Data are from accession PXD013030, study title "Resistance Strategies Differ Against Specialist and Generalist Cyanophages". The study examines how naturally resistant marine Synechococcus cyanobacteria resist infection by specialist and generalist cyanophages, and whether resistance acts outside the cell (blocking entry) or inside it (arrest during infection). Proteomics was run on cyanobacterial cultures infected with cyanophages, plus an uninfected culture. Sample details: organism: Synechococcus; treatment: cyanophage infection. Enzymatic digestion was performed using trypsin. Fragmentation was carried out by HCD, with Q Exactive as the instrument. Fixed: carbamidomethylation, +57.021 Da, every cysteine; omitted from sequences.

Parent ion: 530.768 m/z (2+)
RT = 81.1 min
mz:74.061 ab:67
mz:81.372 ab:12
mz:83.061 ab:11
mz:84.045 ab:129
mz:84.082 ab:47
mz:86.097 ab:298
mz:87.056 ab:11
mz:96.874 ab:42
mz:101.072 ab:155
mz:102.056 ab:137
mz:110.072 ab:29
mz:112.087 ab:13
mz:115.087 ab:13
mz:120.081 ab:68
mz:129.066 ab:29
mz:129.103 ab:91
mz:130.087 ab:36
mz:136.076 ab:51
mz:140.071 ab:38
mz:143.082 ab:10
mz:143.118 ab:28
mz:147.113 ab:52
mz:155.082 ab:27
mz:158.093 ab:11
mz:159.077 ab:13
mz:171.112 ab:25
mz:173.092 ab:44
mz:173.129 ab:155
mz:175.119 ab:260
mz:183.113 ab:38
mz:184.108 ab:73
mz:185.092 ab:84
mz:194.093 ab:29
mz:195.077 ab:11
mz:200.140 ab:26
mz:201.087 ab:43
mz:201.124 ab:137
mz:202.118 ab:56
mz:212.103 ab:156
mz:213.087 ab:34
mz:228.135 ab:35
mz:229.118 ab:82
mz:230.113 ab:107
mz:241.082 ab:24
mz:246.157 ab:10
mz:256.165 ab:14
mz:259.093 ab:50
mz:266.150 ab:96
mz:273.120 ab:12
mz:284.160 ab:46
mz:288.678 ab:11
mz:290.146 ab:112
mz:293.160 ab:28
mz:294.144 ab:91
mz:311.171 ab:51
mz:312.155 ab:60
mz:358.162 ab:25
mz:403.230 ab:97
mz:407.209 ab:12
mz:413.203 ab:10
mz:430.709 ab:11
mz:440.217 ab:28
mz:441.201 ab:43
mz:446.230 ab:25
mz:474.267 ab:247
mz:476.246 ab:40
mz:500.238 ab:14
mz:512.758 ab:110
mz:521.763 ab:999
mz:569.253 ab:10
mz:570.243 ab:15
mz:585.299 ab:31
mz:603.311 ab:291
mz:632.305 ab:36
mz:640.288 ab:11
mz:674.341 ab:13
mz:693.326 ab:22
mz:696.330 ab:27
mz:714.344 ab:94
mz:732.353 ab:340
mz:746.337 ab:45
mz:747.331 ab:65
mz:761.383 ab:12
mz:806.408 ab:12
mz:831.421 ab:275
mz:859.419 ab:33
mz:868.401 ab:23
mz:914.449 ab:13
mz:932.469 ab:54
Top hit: QTVEEAIDR
Estimated confidence: firm
Modified residues: none; Intensity explained: 74%; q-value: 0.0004
Marked peaks: 521.763 = parent-H2O^2+, 732.353 = y6, 86.097 = Imm-L/I, 603.311 = y5, 831.421 = y7, 175.119 = y1, 474.267 = y4, 212.103 = b2-H2O, 101.072 = a1, 173.129 = internal TV-CO, 201.124 = internal TV, 102.056 = Imm-E, 84.045 = Imm-E-H2O, 290.146 = y2, 230.113 = b2, 403.230 = y3, 714.344 = y6-H2O, 229.118 = internal VE, 74.061 = Imm-T, 312.155 = b3-NH3, 202.118 = a2, 932.469 = y8, 311.171 = b3-H2O, 259.093 = internal EE, 173.092 = internal EA-CO, 201.087 = internal EA, 441.201 = b4-NH3, 183.113 = internal TV-H2O, 213.087 = b2-NH3, 585.299 = y5-H2O, 440.217 = b4-H2O, 358.162 = y6-NH3^2+, 241.082 = internal EE-H2O, 868.401 = b8-H2O, 570.243 = b5-NH3, 112.087 = Imm-R-NH3, 273.120 = y2-NH3, 407.209 = y7-H2O^2+, 158.093 = y1-NH3, 640.288 = b6-H2O, 569.253 = b5-H2O